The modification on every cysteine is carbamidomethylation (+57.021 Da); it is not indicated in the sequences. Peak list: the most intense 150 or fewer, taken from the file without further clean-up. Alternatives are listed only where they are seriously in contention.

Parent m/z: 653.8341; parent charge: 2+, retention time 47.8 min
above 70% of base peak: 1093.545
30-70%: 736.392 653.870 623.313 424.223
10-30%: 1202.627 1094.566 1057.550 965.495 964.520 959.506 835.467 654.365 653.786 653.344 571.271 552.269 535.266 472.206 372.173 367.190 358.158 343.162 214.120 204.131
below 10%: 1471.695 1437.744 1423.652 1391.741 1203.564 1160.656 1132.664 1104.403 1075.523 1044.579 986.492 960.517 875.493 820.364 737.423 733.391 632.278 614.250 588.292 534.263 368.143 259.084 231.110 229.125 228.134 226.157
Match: NVEEVIAQGYGK (prob. 0.99)
Formula: C57H91N15O20 | Calculated monoisotopic mass: 1305.6565 Da | Share of listed intensity explained: 56% | Bonds covered: 9 of 11 | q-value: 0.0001 | Neutral mass: 1305.654 Da | Stretches of unproven order: N1-V2, G11-K12
Labelled peaks: 204.131 (y(2)), 214.120 (b(2)), 343.162 (b(3)), 358.158 (int. VEE), 367.190 (y(3)), 424.223 (y(4)), 472.206 (b(4)), 552.269 (y(5)), 571.271 (b(5)), 588.292 (y(11)-NH3(2+)), 623.313 (y(6)), 736.392 (y(7)), 835.467 (y(8)), 964.520 (y(9)), 1075.523 (y(10)-H2O), 1093.545 (y(10))

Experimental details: The sample under study is from Oncorhynchus mykiss. Sample conditions: material: posterior intestinal mucosa; treatment: Yersinia ruckeri biotype 1 (CSF007-82) bath exposure; time: 3 days post exposure; extract: FASP tryptic digest. Protease used: trypsin. Source instrument: TripleTOF 5600.